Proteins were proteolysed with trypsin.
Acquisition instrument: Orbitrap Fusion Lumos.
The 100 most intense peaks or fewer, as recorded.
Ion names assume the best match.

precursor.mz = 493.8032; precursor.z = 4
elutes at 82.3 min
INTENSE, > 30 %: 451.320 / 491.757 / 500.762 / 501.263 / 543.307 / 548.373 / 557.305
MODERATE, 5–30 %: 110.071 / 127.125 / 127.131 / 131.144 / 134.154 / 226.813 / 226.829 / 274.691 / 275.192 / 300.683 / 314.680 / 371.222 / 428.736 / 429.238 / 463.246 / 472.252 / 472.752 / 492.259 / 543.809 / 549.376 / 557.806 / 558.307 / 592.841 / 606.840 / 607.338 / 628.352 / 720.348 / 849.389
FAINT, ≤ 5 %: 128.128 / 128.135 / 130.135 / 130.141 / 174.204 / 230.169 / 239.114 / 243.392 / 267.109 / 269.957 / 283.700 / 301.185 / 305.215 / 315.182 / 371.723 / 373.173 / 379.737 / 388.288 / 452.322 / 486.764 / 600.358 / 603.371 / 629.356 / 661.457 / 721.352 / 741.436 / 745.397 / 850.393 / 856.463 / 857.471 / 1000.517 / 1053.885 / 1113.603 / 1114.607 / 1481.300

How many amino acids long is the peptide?
Residue count: 12.

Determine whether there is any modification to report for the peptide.
The answer is yes: a TMTpro tag on the N-terminus and a TMTpro tag on K12.

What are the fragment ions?
b6^2: 500.76
b6-H2O^2: 491.76
y2: 548.37
b7^2: 557.31
b6^2 13C: 501.26
y1: 451.32
b7^2 13C: 557.81
y2^2: 274.69
b4^2: 428.74
b6-H2O^2 13C: 492.26
b2^2: 314.68
b8^2: 606.84
b5^2: 472.25
y2 13C: 549.38
b2: 628.35
tag reporter: 134.15
tag reporter: 131.14
tag reporter: 127.13
Imm-H: 110.07
b8^2 13C: 607.34
b5^2 13C: 472.75
b7^2 13C2: 558.31
b5-H2O^2: 463.25
y2^2 13C: 275.19
tag reporter: 127.13
b4^2 13C: 429.24
b3^2: 371.22
b7: 1113.60
tag reporter: 128.13
tag reporter: 128.14
tag reporter: 130.14
y1 13C: 452.32
b7 13C: 1114.61
b3^2 13C: 371.72
b2^2 13C: 315.18
b6: 1000.52
internal LDSG: 373.17
a2: 600.36
b2 13C: 629.36
tag reporter: 130.14
b3: 741.44
whole tag: 305.22
y3: 661.46
b4: 856.46

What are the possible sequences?
- [TMTpro]-WHLDSGLVVIPK[TMTpro] (confident, 99%)